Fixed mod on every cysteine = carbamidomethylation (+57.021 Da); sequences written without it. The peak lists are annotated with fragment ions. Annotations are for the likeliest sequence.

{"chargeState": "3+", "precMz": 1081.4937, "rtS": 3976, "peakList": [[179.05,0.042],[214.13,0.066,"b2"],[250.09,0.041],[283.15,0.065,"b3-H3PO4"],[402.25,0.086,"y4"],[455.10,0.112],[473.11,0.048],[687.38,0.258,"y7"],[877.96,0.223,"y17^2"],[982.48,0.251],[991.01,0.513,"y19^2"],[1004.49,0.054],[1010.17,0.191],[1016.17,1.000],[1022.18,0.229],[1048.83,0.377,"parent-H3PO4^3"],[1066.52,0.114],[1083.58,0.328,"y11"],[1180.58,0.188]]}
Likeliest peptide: RGS[Phospho]MNNELLS[Phospho]PEFGPVRDPLADGVEGLGR [fairly confident, 90%]
Calculated mass: 3241.4628 Da; Precursor error: -1.1 ppm; Intensity explained: 46%; Bond coverage: 6 of 28; Protein match: Membrane-associated phosphatidylinositol transfer protein 1 (PITPNM1, O00562); Species: Homo sapiens; Precursor neutral mass: 3241.459 Da

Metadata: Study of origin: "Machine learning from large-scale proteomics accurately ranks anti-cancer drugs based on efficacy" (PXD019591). This one is from Homo sapiens. Sample conditions: material: cancer cell line. Protease: trypsin. Measured on Q Exactive Plus.